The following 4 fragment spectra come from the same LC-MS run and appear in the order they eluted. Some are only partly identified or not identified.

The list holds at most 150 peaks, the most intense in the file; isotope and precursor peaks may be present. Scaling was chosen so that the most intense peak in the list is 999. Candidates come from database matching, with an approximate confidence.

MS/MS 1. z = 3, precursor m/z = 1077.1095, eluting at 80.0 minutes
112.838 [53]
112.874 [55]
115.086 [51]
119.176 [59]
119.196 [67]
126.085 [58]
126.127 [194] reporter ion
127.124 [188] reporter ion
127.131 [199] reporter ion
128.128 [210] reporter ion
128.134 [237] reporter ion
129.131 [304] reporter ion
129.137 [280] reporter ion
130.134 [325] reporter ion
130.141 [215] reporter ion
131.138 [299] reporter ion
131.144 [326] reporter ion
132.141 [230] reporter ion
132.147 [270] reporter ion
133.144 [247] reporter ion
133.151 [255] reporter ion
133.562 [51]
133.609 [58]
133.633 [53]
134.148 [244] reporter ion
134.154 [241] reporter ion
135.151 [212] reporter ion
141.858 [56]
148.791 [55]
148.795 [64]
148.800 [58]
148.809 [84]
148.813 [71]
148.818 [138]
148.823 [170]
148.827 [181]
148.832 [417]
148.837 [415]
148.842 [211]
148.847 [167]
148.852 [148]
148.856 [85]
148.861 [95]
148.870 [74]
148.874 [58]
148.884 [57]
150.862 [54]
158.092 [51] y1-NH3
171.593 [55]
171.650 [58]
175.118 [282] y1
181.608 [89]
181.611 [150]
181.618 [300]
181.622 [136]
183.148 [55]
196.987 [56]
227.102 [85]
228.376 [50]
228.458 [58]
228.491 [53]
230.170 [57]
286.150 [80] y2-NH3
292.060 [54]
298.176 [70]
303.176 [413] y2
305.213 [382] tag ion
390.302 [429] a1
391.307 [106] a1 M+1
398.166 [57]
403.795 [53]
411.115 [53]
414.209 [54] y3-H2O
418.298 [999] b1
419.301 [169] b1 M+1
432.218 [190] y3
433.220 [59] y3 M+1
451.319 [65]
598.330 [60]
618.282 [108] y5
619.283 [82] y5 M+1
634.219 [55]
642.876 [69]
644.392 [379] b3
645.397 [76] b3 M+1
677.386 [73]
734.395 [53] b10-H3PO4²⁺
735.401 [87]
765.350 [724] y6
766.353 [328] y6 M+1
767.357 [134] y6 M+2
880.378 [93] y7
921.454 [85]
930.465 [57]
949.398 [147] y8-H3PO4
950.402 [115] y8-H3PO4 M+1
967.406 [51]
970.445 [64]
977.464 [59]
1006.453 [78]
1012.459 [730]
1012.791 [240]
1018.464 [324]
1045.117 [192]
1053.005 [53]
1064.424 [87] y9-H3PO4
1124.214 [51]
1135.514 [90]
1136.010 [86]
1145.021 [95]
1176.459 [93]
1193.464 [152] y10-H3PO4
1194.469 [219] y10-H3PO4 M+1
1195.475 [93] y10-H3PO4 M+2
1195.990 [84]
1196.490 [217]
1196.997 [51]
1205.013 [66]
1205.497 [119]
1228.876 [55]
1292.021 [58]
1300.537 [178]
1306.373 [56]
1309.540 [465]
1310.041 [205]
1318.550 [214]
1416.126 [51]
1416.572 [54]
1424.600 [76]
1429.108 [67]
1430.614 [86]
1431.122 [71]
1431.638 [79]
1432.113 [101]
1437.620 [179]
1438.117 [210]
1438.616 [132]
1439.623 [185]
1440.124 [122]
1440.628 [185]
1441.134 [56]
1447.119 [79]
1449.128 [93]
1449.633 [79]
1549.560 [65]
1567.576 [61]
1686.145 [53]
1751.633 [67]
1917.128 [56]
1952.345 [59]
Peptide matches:
* (tmtpro)-LPEPLS(ph)WRSDEEDEDS(ph)DFGEEQR, more likely than not
* (tmtpro)-LPEPLSWRS(ph)DEEDEDS(ph)DFGEEQR, less likely
Positional isomers that this scan does not fully resolve.
Neutral mass: 3228.307 Da

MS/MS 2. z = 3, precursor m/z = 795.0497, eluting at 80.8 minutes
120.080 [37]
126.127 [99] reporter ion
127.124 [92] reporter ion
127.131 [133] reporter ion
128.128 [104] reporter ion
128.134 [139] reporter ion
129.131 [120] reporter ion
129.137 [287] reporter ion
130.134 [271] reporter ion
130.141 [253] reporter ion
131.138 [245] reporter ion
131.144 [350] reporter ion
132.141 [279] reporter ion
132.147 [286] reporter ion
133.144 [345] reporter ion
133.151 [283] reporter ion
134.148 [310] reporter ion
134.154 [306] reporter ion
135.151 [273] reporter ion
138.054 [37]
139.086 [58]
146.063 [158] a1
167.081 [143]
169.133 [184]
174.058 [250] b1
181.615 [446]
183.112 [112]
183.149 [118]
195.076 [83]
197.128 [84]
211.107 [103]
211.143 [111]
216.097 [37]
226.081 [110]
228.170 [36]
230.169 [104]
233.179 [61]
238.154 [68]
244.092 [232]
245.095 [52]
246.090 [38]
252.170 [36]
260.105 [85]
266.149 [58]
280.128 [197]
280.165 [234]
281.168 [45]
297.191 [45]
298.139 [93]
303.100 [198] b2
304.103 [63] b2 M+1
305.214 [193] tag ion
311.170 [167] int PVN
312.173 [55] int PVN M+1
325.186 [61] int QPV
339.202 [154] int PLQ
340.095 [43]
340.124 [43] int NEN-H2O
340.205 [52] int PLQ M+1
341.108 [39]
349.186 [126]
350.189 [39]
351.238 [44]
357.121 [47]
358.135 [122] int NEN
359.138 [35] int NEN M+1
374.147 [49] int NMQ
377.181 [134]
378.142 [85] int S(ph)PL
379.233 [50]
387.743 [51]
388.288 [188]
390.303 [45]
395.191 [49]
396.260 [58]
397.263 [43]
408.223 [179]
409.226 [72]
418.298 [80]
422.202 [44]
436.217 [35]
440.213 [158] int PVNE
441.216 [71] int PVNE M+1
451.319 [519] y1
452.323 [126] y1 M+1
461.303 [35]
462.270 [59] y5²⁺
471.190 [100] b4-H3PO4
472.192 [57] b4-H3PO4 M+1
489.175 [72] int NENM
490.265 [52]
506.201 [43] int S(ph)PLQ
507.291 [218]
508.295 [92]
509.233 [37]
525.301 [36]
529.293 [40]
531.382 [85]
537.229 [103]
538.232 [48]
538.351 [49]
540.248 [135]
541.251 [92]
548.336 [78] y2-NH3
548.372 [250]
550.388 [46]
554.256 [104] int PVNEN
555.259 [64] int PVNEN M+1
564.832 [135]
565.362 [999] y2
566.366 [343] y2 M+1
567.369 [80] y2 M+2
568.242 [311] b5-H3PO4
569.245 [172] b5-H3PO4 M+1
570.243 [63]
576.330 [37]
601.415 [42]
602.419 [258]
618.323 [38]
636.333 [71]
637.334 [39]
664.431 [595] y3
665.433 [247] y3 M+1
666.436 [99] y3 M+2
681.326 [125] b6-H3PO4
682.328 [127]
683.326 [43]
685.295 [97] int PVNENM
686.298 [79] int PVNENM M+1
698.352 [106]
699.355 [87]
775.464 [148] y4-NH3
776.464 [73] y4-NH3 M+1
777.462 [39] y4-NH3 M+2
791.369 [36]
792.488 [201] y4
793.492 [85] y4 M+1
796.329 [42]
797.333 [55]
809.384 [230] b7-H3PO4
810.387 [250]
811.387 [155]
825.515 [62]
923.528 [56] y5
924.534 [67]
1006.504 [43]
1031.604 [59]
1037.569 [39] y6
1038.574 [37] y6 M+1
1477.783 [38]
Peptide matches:
* (ac)-MEVS(ph)PLQPVNENMQVNK(tmtpro), almost certain
Calculated mass: 2382.1285 Da
Neutral mass: 2382.127 Da
Residues the ladder does not order: V3-E11

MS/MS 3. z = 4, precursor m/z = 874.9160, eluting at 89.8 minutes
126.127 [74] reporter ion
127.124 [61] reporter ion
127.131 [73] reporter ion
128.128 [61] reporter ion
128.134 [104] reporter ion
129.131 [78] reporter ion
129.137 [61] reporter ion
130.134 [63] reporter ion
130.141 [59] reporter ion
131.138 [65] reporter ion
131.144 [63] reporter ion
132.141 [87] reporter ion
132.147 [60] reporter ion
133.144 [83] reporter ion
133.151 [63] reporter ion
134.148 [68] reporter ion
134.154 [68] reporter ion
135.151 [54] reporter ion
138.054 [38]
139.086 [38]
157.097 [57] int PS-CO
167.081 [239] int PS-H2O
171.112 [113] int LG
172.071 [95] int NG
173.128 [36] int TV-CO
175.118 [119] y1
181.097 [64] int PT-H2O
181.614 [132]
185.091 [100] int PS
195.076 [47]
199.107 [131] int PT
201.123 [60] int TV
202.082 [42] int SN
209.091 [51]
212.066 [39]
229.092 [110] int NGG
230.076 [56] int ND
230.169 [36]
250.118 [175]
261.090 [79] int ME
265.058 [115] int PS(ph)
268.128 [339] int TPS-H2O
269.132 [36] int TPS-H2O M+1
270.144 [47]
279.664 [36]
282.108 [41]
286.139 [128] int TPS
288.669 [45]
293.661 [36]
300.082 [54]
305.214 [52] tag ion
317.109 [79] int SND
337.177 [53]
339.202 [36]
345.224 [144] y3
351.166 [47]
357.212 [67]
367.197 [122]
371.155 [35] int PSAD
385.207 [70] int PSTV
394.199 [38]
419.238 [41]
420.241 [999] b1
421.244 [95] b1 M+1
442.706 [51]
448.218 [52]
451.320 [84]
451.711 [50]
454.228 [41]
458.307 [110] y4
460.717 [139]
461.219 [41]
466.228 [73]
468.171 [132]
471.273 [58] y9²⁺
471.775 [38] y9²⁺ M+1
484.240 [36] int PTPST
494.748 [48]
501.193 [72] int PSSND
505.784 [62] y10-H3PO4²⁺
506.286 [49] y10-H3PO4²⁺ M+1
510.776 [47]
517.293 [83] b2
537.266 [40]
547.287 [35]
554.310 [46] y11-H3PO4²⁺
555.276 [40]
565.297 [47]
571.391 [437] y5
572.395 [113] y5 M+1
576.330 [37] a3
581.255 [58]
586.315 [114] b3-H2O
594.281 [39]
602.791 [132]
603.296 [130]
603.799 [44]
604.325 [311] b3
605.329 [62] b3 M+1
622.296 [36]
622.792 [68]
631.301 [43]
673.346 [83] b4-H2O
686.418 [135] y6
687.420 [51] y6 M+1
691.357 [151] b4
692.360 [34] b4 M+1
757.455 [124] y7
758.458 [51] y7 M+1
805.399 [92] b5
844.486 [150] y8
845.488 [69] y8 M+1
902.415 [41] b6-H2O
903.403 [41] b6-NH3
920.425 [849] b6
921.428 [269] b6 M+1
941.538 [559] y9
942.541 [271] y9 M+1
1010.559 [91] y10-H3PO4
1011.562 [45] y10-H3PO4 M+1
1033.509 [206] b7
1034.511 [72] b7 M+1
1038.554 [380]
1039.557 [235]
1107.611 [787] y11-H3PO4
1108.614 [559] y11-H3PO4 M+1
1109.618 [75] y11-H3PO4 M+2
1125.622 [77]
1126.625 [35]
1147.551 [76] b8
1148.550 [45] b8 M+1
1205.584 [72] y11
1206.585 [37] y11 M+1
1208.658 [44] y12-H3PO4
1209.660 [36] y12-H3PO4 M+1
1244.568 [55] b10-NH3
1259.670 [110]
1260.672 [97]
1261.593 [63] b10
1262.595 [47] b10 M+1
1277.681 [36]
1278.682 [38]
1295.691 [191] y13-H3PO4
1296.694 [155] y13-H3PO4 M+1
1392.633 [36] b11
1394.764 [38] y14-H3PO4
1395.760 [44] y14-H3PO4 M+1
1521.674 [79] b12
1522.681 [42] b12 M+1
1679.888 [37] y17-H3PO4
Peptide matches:
* (tmtpro)-DPSSNDINGGMEPTPSTVSTPS(ph)PSADLLGLR, almost certain
Calculated mass: 3495.6401 Da
Neutral mass: 3495.635 Da
Residues the ladder does not order: P13-T20, P21-S22, G29-L30

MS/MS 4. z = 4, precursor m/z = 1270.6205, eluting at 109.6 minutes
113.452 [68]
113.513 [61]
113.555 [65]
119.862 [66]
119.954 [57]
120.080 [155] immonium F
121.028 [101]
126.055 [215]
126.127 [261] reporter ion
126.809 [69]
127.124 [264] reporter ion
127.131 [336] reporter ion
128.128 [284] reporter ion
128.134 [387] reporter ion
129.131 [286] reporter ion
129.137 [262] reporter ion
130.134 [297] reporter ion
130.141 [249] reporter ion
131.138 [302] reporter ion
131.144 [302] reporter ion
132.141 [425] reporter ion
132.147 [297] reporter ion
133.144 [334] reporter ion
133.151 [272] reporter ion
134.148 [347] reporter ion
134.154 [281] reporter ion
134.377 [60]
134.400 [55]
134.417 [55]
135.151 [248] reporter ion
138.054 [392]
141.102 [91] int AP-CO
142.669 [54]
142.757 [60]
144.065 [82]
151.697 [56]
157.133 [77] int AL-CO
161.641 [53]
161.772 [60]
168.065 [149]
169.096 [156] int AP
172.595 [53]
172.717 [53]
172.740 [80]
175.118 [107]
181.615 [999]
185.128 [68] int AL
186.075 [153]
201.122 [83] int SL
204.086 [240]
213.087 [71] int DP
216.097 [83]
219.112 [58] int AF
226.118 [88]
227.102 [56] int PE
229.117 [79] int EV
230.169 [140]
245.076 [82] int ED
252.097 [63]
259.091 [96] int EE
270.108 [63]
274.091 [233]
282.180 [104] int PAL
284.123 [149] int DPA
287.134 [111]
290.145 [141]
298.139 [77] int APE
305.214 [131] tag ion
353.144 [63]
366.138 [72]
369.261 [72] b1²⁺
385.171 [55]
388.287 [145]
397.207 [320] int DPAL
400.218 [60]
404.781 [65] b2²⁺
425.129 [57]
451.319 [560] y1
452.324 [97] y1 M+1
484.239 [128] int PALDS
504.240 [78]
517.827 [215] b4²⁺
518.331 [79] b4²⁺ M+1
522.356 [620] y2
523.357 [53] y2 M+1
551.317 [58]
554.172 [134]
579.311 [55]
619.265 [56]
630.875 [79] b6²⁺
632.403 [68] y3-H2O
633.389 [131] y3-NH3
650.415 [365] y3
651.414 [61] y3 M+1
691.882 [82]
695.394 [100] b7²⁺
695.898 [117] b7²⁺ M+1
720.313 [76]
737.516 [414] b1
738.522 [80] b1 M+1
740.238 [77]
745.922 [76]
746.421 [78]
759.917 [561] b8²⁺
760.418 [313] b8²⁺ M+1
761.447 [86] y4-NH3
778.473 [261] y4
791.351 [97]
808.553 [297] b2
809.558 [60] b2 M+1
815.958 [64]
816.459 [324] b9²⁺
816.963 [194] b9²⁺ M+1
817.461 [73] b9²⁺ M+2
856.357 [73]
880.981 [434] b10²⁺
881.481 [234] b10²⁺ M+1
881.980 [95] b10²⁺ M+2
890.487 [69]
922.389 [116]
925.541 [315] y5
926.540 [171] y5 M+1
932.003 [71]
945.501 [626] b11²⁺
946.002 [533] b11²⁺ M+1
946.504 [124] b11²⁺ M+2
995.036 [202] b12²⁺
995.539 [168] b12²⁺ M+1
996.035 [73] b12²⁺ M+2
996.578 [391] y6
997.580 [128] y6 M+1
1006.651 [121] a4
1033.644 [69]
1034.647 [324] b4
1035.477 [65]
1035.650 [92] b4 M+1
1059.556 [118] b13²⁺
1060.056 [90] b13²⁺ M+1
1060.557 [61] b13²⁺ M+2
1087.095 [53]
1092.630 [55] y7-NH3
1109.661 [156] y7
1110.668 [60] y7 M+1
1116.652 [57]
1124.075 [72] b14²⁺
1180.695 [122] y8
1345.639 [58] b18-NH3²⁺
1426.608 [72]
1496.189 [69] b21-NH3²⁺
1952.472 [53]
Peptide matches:
* (tmtpro)-K(tmtpro)APEPEEEIEEVEESEDEGEDPALDSLS(ph)QAIAFQQAK(tmtpro), about even
* (tmtpro)-K(tmtpro)APEPEEEIEEVEES(ph)EDEGEDPALDSLSQAIAFQQAK(tmtpro), less likely
* (tmtpro)-K(tmtpro)APEPEEEIEEVEESEDEGEDPALDS(ph)LSQAIAFQQAK(tmtpro), less likely
Positional isomers that this scan does not fully resolve.
Neutral mass: 5078.453 Da

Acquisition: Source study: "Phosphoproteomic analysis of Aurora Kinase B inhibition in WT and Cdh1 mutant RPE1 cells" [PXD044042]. Sample: Homo sapiens. Recorded for this sample: strain: RPE1; material: cells; tmt mix: wild type and Cdh1 mutant, barasertib and untreated. Protein digestion was performed with trypsin. For these measurements the instrument was Orbitrap Eclipse and fragmentation was done by HCD.